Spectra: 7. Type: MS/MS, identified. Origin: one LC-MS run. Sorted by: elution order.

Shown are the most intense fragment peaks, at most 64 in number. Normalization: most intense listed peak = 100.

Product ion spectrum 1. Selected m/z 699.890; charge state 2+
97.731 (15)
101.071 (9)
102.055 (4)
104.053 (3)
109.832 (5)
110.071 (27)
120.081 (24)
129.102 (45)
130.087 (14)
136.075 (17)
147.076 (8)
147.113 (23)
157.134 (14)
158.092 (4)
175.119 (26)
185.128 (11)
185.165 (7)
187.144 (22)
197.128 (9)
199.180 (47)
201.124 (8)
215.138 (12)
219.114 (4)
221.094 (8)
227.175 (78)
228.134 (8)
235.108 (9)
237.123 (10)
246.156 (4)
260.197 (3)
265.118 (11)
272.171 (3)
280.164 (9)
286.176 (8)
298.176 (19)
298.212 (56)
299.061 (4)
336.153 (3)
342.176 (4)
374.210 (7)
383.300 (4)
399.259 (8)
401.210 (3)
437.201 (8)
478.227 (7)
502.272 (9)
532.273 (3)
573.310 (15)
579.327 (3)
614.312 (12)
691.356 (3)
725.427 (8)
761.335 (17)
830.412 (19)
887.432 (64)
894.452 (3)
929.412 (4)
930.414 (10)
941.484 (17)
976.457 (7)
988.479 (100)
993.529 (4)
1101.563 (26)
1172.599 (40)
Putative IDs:
1. LLAITGEQAQQAR (0.99)
Formula: C59H103N19O20
Peak identities:
97.731 (15) ?
101.071 (9) Imm-Q
102.055 (4) Imm-E
104.053 (3) ?
109.832 (5) ?
110.071 (27) ?
120.081 (24) ?
129.102 (45) ?
130.087 (14) ?
136.075 (17) ?
147.076 (8) ?
147.113 (23) ?
157.134 (14) int. LA-CO
158.092 (4) y1-NH3
175.119 (26) y1
185.128 (11) int. LA
185.165 (7) ?
187.144 (22) int. IT-CO
197.128 (9) int. IT-H2O
199.180 (47) a2
201.124 (8) ?
215.138 (12) int. IT
219.114 (4) ?
221.094 (8) ?
227.175 (78) b2
228.134 (8) ?
235.108 (9) ?
237.123 (10) ?
246.156 (4) y2
260.197 (3) ?
265.118 (11) ?
272.171 (3) ?
280.164 (9) ?
286.176 (8) int. AIT
298.176 (19) ?
298.212 (56) b3
299.061 (4) ?
336.153 (3) ?
342.176 (4) ?
374.210 (7) y3
383.300 (4) ?
399.259 (8) int. LAIT
401.210 (3) ?
437.201 (8) ?
478.227 (7) ?
502.272 (9) y4
532.273 (3) ?
573.310 (15) y5
579.327 (3) ?
614.312 (12) ?
691.356 (3) ?
725.427 (8) ?
761.335 (17) ?
830.412 (19) y7
887.432 (64) y8
894.452 (3) ?
929.412 (4) ?
930.414 (10) ?
941.484 (17) ?
976.457 (7) ?
988.479 (100) y9
993.529 (4) ?
1101.563 (26) y10
1172.599 (40) y11

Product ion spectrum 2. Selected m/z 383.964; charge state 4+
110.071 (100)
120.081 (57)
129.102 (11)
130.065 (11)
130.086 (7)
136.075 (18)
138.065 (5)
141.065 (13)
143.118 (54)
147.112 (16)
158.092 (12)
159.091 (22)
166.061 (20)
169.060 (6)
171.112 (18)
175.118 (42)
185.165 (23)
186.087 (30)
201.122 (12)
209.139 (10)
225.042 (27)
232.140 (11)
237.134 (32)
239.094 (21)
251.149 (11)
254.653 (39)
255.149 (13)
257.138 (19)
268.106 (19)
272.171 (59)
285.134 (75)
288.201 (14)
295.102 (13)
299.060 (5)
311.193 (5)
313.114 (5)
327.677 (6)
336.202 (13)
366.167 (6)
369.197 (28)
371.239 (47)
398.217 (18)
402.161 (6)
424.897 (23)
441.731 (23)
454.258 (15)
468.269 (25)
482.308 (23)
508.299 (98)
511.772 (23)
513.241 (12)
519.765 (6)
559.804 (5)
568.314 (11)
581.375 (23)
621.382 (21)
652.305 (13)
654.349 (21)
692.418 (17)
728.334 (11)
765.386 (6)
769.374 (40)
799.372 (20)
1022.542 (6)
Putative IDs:
1. IFHIDTNALHVPR (0.99)
Formula: C70H109N21O18
Peak identities:
110.071 (100) Imm-H
120.081 (57) Imm-F
129.102 (11) ?
130.065 (11) ?
130.086 (7) ?
136.075 (18) ?
138.065 (5) ?
141.065 (13) ?
143.118 (54) ?
147.112 (16) ?
158.092 (12) y1-NH3
159.091 (22) ?
166.061 (20) ?
169.060 (6) ?
171.112 (18) ?
175.118 (42) y1
185.165 (23) ?
186.087 (30) int. NA
201.122 (12) ?
209.139 (10) int. HV-CO
225.042 (27) ?
232.140 (11) ?
237.134 (32) int. HV
239.094 (21) ?
251.149 (11) int. HI
254.653 (39) y4++
255.149 (13) ?
257.138 (19) int. FH-CO
268.106 (19) ?
272.171 (59) y2
285.134 (75) int. FH
288.201 (14) ?
295.102 (13) ?
299.060 (5) ?
311.193 (5) y5++
313.114 (5) ?
327.677 (6) ?
336.202 (13) ?
366.167 (6) ?
369.197 (28) ?
371.239 (47) y3
398.217 (18) b3
402.161 (6) int. DTNA
424.897 (23) y11+++
441.731 (23) ?
454.258 (15) y8++
468.269 (25) ?
482.308 (23) ?
508.299 (98) y4
511.772 (23) y9++
513.241 (12) int. FHID
519.765 (6) ?
559.804 (5) y10-NH3++
568.314 (11) y10++
581.375 (23) ?
621.382 (21) y5
652.305 (13) ?
654.349 (21) ?
692.418 (17) y6
728.334 (11) ?
765.386 (6) ?
769.374 (40) ?
799.372 (20) ?
1022.542 (6) y9

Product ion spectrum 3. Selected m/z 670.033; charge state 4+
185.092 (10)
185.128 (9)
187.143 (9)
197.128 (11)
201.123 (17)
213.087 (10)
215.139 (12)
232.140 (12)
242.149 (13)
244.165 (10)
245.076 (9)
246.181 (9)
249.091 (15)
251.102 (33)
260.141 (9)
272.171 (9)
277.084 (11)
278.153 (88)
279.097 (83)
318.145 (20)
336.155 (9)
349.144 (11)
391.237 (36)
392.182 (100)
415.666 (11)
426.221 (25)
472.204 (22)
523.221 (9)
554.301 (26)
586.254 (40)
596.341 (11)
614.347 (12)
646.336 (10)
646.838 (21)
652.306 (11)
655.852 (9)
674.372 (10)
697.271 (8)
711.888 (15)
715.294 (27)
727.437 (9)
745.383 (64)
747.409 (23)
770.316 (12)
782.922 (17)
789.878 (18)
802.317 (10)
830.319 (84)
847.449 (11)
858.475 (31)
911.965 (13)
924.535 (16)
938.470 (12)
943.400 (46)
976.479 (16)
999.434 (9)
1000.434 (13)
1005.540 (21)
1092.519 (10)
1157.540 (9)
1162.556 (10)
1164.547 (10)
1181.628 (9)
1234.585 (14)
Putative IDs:
1. M[Oxidation]EDEEELAHQYETIIDEC[Carbamidomethyl]GHGR (0.90)
Formula: C109H165N31O44S2
Peak identities:
185.092 (10) ?
185.128 (9) ?
187.143 (9) ?
197.128 (11) ?
201.123 (17) ?
213.087 (10) b2-CH4SO
215.139 (12) ?
232.140 (12) y2
242.149 (13) ?
244.165 (10) ?
245.076 (9) ?
246.181 (9) ?
249.091 (15) a2
251.102 (33) ?
260.141 (9) ?
272.171 (9) ?
277.084 (11) b2
278.153 (88) ?
279.097 (83) ?
318.145 (20) ?
336.155 (9) ?
349.144 (11) y6-H2O++
391.237 (36) ?
392.182 (100) ?
415.666 (11) y7++
426.221 (25) y4
472.204 (22) y8++
523.221 (9) ?
554.301 (26) ?
586.254 (40) y5
596.341 (11) ?
614.347 (12) ?
646.336 (10) ?
646.838 (21) ?
652.306 (11) ?
655.852 (9) ?
674.372 (10) ?
697.271 (8) y6-H2O
711.888 (15) ?
715.294 (27) y6
727.437 (9) ?
745.383 (64) ?
747.409 (23) ?
770.316 (12) ?
782.922 (17) ?
789.878 (18) ?
802.317 (10) b13-H2O++
830.319 (84) y7
847.449 (11) ?
858.475 (31) ?
911.965 (13) ?
924.535 (16) ?
938.470 (12) ?
943.400 (46) y8
976.479 (16) ?
999.434 (9) ?
1000.434 (13) ?
1005.540 (21) ?
1092.519 (10) ?
1157.540 (9) y10
1162.556 (10) ?
1164.547 (10) ?
1181.628 (9) ?
1234.585 (14) ?

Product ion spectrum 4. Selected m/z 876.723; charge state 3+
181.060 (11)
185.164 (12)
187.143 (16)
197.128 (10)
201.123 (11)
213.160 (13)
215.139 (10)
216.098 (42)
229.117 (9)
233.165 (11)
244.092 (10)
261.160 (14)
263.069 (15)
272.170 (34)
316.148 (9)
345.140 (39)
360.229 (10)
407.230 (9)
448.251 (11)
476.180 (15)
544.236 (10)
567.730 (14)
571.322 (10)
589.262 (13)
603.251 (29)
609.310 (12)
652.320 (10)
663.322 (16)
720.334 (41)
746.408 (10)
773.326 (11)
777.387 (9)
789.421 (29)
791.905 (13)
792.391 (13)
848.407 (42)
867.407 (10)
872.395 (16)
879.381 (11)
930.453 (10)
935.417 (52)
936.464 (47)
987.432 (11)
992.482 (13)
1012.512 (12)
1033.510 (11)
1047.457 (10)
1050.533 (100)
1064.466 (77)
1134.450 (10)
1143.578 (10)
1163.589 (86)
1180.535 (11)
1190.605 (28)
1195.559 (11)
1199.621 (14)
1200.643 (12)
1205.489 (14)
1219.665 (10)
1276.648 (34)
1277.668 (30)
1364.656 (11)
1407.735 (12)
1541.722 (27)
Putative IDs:
1. ELHDMFVDM[Oxidation]AM[Oxidation]LVESQGEMIDR (0.90)
Formula: C109H174N28O39S4
Peak identities:
181.060 (11) ?
185.164 (12) ?
187.143 (16) ?
197.128 (10) ?
201.123 (11) ?
213.160 (13) ?
215.139 (10) a2
216.098 (42) ?
229.117 (9) ?
233.165 (11) ?
244.092 (10) ?
261.160 (14) ?
263.069 (15) ?
272.170 (34) ?
316.148 (9) int. VES
345.140 (39) int. ESQ
360.229 (10) ?
407.230 (9) ?
448.251 (11) ?
476.180 (15) ?
544.236 (10) ?
567.730 (14) b9++
571.322 (10) ?
589.262 (13) ?
603.251 (29) b10++
609.310 (12) ?
652.320 (10) ?
663.322 (16) y5
720.334 (41) y6
746.408 (10) ?
773.326 (11) b6
777.387 (9) ?
789.421 (29) ?
791.905 (13) ?
792.391 (13) ?
848.407 (42) y7
867.407 (10) ?
872.395 (16) b7
879.381 (11) ?
930.453 (10) ?
935.417 (52) y8
936.464 (47) ?
987.432 (11) b8
992.482 (13) ?
1012.512 (12) ?
1033.510 (11) ?
1047.457 (10) y9-NH3
1050.533 (100) ?
1064.466 (77) y9
1134.450 (10) b9
1143.578 (10) ?
1163.589 (86) ?
1180.535 (11) ?
1190.605 (28) ?
1195.559 (11) ?
1199.621 (14) ?
1200.643 (12) ?
1205.489 (14) b10
1219.665 (10) ?
1276.648 (34) ?
1277.668 (30) ?
1364.656 (11) ?
1407.735 (12) ?
1541.722 (27) ?

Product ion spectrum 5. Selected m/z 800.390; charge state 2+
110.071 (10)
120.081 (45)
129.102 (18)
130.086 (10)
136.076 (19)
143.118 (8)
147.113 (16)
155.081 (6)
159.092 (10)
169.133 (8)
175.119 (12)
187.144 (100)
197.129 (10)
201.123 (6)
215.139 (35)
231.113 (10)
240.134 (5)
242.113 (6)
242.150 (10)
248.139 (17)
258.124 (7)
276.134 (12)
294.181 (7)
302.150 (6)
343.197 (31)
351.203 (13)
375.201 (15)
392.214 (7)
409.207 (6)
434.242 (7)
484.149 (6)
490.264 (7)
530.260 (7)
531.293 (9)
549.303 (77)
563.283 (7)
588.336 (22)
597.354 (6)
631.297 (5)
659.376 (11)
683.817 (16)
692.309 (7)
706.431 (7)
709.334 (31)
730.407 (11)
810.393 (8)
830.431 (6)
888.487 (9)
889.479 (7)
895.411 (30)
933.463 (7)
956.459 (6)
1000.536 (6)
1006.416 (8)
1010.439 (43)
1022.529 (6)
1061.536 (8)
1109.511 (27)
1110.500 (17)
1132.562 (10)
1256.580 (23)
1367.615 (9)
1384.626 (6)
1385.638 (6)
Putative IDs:
1. TIQFVDWC[Carbamidomethyl]PTGFK as its M+1 isotope (0.90)
Formula: C75H107N17O20S
Peak identities:
110.071 (10) ?
120.081 (45) Imm-F
129.102 (18) y1-H2O
130.086 (10) y1-NH3
136.076 (19) ?
143.118 (8) ?
147.113 (16) y1
155.081 (6) ?
159.092 (10) Imm-W
169.133 (8) ?
175.119 (12) ?
187.144 (100) a2
197.129 (10) b2-H2O
201.123 (6) ?
215.139 (35) b2
231.113 (10) ?
240.134 (5) ?
242.113 (6) ?
242.150 (10) int. IQ
248.139 (17) int. QF-CO
258.124 (7) ?
276.134 (12) int. QF
294.181 (7) y2
302.150 (6) ?
343.197 (31) b3
351.203 (13) y3
375.201 (15) int. QFV
392.214 (7) ?
409.207 (6) ?
434.242 (7) y4-H2O
484.149 (6) ?
490.264 (7) b4
530.260 (7) ?
531.293 (9) y5-H2O
549.303 (77) y5
563.283 (7) ?
588.336 (22) ?
597.354 (6) ?
631.297 (5) ?
659.376 (11) ?
683.817 (16) y11-H2O++
692.309 (7) y6-NH3
706.431 (7) ?
709.334 (31) y6
730.407 (11) ?
810.393 (8) ?
830.431 (6) ?
888.487 (9) ?
889.479 (7) ?
895.411 (30) y7
933.463 (7) ?
956.459 (6) ?
1000.536 (6) ?
1006.416 (8) ?
1010.439 (43) y8
1022.529 (6) ?
1061.536 (8) ?
1109.511 (27) y9
1110.500 (17) ?
1132.562 (10) ?
1256.580 (23) y10
1367.615 (9) y11-NH3
1384.626 (6) y11
1385.638 (6) y11 isotope

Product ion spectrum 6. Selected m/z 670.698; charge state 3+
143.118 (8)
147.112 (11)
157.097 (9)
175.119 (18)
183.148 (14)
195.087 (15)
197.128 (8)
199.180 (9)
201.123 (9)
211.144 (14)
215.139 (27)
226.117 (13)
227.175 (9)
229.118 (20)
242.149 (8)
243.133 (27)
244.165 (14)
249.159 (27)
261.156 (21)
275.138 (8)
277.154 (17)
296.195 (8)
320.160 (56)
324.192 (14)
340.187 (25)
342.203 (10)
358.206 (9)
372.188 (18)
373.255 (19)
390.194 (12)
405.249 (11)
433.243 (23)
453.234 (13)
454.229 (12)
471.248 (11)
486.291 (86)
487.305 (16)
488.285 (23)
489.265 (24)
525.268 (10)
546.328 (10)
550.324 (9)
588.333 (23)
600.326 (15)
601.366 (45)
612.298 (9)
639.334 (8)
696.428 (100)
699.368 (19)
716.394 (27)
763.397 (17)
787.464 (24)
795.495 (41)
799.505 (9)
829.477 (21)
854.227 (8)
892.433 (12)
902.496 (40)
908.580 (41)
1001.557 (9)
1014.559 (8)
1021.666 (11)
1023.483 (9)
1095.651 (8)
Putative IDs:
1. ELVEVSPLENAIQVVENK (0.99)
Formula: C88H148N22O31
Peak identities:
143.118 (8) ?
147.112 (11) y1
157.097 (9) ?
175.119 (18) ?
183.148 (14) ?
195.087 (15) ?
197.128 (8) ?
199.180 (9) ?
201.123 (9) ?
211.144 (14) ?
215.139 (27) a2
226.117 (13) ?
227.175 (9) ?
229.118 (20) ?
242.149 (8) ?
243.133 (27) b2
244.165 (14) ?
249.159 (27) ?
261.156 (21) y2
275.138 (8) ?
277.154 (17) ?
296.195 (8) ?
320.160 (56) ?
324.192 (14) b3-H2O
340.187 (25) int. PLE
342.203 (10) b3
358.206 (9) ?
372.188 (18) y3-H2O
373.255 (19) ?
390.194 (12) y3
405.249 (11) ?
433.243 (23) ?
453.234 (13) b4-H2O
454.229 (12) int. PLEN
471.248 (11) b4
486.291 (86) ?
487.305 (16) ?
488.285 (23) ?
489.265 (24) y4
525.268 (10) int. PLENA
546.328 (10) ?
550.324 (9) ?
588.333 (23) y5
600.326 (15) ?
601.366 (45) ?
612.298 (9) ?
639.334 (8) b6-H2O
696.428 (100) ?
699.368 (19) y6-NH3
716.394 (27) y6
763.397 (17) ?
787.464 (24) ?
795.495 (41) ?
799.505 (9) ?
829.477 (21) y7
854.227 (8) ?
892.433 (12) ?
902.496 (40) ?
908.580 (41) ?
1001.557 (9) ?
1014.559 (8) y9
1021.666 (11) ?
1023.483 (9) ?
1095.651 (8) ?

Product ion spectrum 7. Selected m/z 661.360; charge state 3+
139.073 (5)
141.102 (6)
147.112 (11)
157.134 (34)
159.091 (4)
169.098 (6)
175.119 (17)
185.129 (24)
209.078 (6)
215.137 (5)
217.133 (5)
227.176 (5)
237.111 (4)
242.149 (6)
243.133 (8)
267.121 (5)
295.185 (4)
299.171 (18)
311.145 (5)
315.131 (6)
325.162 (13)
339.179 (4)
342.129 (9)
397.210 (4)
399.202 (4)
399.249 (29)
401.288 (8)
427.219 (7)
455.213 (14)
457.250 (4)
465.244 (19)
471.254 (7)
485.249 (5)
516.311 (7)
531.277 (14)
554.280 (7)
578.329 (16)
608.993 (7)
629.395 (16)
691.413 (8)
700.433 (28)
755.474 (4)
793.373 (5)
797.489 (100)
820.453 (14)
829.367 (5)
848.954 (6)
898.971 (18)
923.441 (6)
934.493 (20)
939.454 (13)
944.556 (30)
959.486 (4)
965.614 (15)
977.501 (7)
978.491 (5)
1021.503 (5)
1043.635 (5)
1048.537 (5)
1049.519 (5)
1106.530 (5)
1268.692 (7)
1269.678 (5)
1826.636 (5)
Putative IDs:
1. AINWPEDIVFPALDILR (0.99)
Formula: C94H144N22O25
Peak identities:
139.073 (5) ?
141.102 (6) int. PA-CO
147.112 (11) ?
157.134 (34) a2
159.091 (4) Imm-W
169.098 (6) int. PA
175.119 (17) y1
185.129 (24) b2
209.078 (6) ?
215.137 (5) ?
217.133 (5) ?
227.176 (5) int. IL
237.111 (4) ?
242.149 (6) ?
243.133 (8) ?
267.121 (5) ?
295.185 (4) ?
299.171 (18) b3
311.145 (5) ?
315.131 (6) ?
325.162 (13) ?
339.179 (4) ?
342.129 (9) int. PED
397.210 (4) int. PALD
399.202 (4) ?
399.249 (29) y7++
401.288 (8) y3
427.219 (7) ?
455.213 (14) int. PEDI
457.250 (4) ?
465.244 (19) ?
471.254 (7) ?
485.249 (5) b4
516.311 (7) y4
531.277 (14) ?
554.280 (7) int. PEDIV
578.329 (16) ?
608.993 (7) ?
629.395 (16) y5
691.413 (8) ?
700.433 (28) y6
755.474 (4) ?
793.373 (5) ?
797.489 (100) y7
820.453 (14) ?
829.367 (5) ?
848.954 (6) ?
898.971 (18) ?
923.441 (6) ?
934.493 (20) ?
939.454 (13) b8
944.556 (30) y8
959.486 (4) ?
965.614 (15) ?
977.501 (7) ?
978.491 (5) ?
1021.503 (5) b9-NH3
1043.635 (5) y9
1048.537 (5) ?
1049.519 (5) ?
1106.530 (5) ?
1268.692 (7) ?
1269.678 (5) ?
1826.636 (5) ?

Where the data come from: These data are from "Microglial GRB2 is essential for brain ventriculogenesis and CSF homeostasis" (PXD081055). Species: Mus musculus. The sample: material: whole brain; genotype: wild type (Grb2 fl/fl control). Enzyme: trypsin. MS/MS on Q Exactive Plus, fragmentation by HCD.